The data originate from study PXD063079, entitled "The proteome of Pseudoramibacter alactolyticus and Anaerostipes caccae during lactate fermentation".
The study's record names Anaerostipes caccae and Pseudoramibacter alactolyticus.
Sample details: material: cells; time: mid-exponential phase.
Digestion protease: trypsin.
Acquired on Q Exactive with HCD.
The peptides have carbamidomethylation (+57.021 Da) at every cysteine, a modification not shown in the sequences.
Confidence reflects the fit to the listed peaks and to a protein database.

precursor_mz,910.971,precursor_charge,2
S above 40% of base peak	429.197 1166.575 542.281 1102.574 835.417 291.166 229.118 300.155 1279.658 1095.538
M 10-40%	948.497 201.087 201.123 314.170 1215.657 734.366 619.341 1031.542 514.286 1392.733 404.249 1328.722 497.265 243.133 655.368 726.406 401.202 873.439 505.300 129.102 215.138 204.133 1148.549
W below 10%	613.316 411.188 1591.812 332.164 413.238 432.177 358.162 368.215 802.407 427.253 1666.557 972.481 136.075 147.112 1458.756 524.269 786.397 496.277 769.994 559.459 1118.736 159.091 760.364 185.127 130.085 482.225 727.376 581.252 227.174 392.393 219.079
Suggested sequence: DLAELIAM(ox)ITDNTISGK (99%)
Modifications: oxidation on M8; Molecular formula: C77H133N19O29S; Calculated monoisotopic mass: 1819.9237 Da; Explained intensity: 86%; Backbone bonds with an ion: 15 of 16; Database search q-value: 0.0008; From protein: Aspartyl/glutamyl-tRNA(Asn/Gln) amidotransferase subunit B (gatB, E6MEU3); Protein positions: 369-385; Species: Pseudoramibacter alactolyticus
Peak identities:
147.11 y1
204.13 y2
291.17 y3
404.25 y4
505.30 y5
619.34 y6
734.37 y7
835.42 y8
948.50 y9
1095.54 y10
1166.58 y11
1279.66 y12
1392.73 y13
229.12 b2
300.16 b3
429.20 b4
542.28 b5
655.37 b6
726.41 b7
873.44 b8
129.10 y1-H2O
130.09 y1-NH3
1031.54 y10-CH4SO
1102.57 y11-CH4SO
1148.55 y11-H2O
1215.66 y12-CH4SO
411.19 b4-H2O
524.27 b5-H2O
201.12 a2
401.20 a4
514.29 a5
185.13 internal LA
201.09 internal AE
215.14 internal IT
219.08 internal AM(ox)
227.17 internal LI
243.13 internal EL
314.17 internal LAE
332.16 internal IAM(ox)
427.25 internal LAEL